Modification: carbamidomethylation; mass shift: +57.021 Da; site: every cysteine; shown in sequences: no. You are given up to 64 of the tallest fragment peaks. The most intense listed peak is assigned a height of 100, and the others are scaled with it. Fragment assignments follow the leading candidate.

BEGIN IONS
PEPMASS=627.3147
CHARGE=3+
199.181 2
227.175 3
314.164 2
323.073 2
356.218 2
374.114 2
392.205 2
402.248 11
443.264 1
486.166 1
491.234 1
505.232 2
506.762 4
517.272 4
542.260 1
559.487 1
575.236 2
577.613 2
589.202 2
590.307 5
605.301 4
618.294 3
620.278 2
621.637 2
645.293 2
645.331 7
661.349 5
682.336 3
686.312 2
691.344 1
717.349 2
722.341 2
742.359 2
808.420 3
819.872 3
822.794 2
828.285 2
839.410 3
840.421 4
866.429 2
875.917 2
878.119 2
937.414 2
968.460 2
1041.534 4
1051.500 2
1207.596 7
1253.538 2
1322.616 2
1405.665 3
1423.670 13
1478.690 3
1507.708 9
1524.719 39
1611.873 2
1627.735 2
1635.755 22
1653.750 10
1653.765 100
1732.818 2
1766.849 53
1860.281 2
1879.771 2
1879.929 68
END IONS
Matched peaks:
mz,ion
199.181,a2
227.175,b2
356.218,b3
402.248,y3
517.272,y4
618.294,b11 2+
621.637,parent-NH3 3+
645.331,y5
682.336,b12 2+
839.410,y7
937.414,y8-NH3
1041.534,b9
1051.500,y9
1207.596,y10
1322.616,y11
1405.665,y12-H2O
1423.670,y12
1478.690,b13
1507.708,y13-NH3
1524.719,y13
1635.755,y14-H2O
1653.750,y14
1766.849,y15
1879.929,parent
Matches:
#1 LLETTDRPDGHQN[Deamidated]NLR, probability 98%
Elemental formula: C77H126N26O29 | Calculated monoisotopic mass: 1878.9184 Da | Matched intensity: 60% | Protein: Importin subunit beta-1 (KPNB1, Q14974) | Location: 510-525 | Organism: Homo sapiens | Residues the ladder does not order: P8-D9, G10-H11, N14-R16

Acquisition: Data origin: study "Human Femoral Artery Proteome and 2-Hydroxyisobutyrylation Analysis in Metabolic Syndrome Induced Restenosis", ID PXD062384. The analysed material came from Homo sapiens. The sample was digested using trypsin. MS/MS acquired on timsTOF Pro. Charge deconvolution was applied to those fragments whose charge was readable.